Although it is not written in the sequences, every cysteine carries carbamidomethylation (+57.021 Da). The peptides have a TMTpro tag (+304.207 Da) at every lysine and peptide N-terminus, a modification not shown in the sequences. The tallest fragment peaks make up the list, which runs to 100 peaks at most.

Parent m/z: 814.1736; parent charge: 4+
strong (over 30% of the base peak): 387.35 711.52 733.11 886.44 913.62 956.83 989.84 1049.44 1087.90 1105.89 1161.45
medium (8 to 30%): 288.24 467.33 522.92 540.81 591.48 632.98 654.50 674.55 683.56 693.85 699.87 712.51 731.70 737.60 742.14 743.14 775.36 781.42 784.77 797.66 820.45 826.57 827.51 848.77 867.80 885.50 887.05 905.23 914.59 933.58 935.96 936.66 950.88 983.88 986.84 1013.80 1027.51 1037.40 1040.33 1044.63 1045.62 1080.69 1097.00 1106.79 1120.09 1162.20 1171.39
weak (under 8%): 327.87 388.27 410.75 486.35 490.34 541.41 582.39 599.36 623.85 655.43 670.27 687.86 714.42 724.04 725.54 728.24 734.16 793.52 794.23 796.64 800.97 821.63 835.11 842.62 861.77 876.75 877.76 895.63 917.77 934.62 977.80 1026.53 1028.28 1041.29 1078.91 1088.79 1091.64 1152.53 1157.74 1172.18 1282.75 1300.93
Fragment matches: 288.24: y2 +LR; 387.35: y3 +V; 486.35: y4 +V; 654.50: y6 +PA; 327.87: y6++; 711.52: y7 +G; 826.57: y8 +D; 913.62: y9 +S; 1044.63: y10 +M; 522.92: y10++; 1157.74: y11 +I; 714.42: y14++ +QAA; 793.52: y16++ +TG; 886.44: y18++ +EG; 935.96: y19++ +V; 986.84: y20++ +T; 1037.40: y21++ +T; 1087.90: y22++ +T; 1161.45: y23++ +F; 490.34: b3 +GGA; 820.45: b7; 933.58: b8 +L; 1080.69: b9 +F; 835.11: b15++; 885.50: b16++ +T; 1013.80: b19++ +GQA; 1049.44: b20++ +A; 1105.89: b21++ +I; 1171.39: b22++ +M; 895.63: y9-H2O; 1026.53: y10-H2O; 905.23: b17-H2O++; 1040.33: b20-H2O++; 591.48: b4 or b10++; 388.27: y3 isotope; 655.43: y6 isotope; 712.51: y7 isotope; 821.63: b7 isotope; 827.51: y8 isotope; 914.59: y9 isotope; 934.62: b8 isotope; 1045.62: y10 isotope
Interpretation: GGATGN[+0.9840]GLFTTTVEGTGQAAIMSDGPAVVLR - 0.90
Mods: deamidation on N6
Molecular formula: C133[13C]7H230N36[15N]2O48S
Backbone bonds with an ion: 21 of 30
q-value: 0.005
Observed mass: 3252.665 Da

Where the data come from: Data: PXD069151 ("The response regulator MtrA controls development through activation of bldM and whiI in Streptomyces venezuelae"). Sample source (organism): Streptomyces venezuelae. Experimental condition: strain: NRRL B-65442; material: mycelium from agar colonies; time: 5 days; mixed channels: wild type and mtrA deletion, each on MYM agar and R2YE agar; genome: NZ_CP018074.1. The sample was digested using trypsin. Acquisition: CID on Orbitrap Eclipse. Expect fragment mass errors of up to 0.5 m/z.